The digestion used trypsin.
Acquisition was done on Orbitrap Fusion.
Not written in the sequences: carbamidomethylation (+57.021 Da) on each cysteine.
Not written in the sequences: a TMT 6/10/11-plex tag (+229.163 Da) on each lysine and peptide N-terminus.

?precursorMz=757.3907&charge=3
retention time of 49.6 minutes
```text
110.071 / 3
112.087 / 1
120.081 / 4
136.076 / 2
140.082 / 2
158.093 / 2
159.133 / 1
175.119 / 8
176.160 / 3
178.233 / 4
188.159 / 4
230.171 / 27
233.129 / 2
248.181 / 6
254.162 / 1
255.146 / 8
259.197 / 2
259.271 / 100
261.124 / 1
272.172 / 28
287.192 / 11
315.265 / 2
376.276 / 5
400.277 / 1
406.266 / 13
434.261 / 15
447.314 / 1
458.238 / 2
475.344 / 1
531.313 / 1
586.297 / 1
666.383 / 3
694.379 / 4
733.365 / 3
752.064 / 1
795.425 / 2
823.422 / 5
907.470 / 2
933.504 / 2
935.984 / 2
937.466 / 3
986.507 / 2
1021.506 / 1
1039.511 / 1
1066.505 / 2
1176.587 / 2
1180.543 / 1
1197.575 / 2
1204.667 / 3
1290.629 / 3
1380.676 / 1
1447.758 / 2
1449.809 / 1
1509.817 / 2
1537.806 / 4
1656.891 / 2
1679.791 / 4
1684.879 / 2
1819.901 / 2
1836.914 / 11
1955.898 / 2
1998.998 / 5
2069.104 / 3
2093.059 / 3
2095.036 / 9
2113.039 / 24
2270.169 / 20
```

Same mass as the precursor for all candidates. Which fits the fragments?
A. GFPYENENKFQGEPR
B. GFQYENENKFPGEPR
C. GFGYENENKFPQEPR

Candidate A: GFPYENENKFQGEPR. In terms of matched b and y ions, the counts are 19 for A, 7 for B and 6 for C.

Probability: 0.99
Annotation:
immonium R-17 112.087
immonium F 120.081
immonium Y 136.076
y1-17 158.093
y1 175.119
intact tag 230.171
y2-18 254.162
y2-17 255.146
a1 259.197
y2 272.172
b1 287.192
a2 406.266
b2 434.261
y4 458.238
b3 531.313
y5 586.297
a4 666.383
b4 694.379
y6 733.365
a5 795.425
b5 823.422
b6 937.466
b7 1066.505
b8 1180.543
y8 1204.667
y10 1447.758
a9 1509.817
b9 1537.806
a10 1656.891
b10 1684.879
y13-17 1819.901
y13 1836.914
b13 1998.998
prec 2270.169